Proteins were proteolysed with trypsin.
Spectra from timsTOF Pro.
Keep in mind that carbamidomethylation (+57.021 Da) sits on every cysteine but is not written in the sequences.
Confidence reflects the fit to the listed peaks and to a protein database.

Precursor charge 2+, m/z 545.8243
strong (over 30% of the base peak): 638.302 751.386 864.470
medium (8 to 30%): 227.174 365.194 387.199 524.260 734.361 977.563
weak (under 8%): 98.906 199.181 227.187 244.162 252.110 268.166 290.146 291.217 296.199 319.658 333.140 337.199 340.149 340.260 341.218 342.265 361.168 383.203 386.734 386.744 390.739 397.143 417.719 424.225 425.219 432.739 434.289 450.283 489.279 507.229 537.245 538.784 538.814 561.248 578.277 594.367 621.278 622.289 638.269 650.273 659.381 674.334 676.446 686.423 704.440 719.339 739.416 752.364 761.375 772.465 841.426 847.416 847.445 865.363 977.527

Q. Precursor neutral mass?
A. Mass (neutral) 1089.634 Da, computed as (m/z − 1.00728) × 2.

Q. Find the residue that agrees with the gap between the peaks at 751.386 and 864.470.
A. The difference is 113.084, which corresponds to leucine or isoleucine (L/I), residue mass 113.084.

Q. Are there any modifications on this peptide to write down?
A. No, none.

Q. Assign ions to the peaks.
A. 290.146 y2, 387.199 y3, 524.260 y4, 638.302 y5, 319.658 y5(2+), 751.386 y6, 864.470 y7, 432.739 y7(2+), 977.563 y8, 489.279 y8(2+), 227.174 b2, 340.260 b3, 704.440 b6, 507.229 y4-NH3, 621.278 y5-NH3, 734.361 y6-NH3, 847.445 y7-NH3, 424.225 y7-NH3(2+), 199.181 a2, 252.110 NH internal, 341.218 ILN internal, 365.194 LNH internal

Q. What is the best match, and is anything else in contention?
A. LIILNHPDR
Posterior probability: 99%

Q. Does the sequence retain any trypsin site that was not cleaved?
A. It has none.

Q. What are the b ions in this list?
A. b2, b3 and b6.

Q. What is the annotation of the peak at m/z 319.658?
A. The ion y5(2+) accounts for m/z 319.658: the last 5 residues (NHPDR), charge 2+.

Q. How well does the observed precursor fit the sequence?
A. The m/z should be 545.8220 in theory, so the error is +4.2 ppm.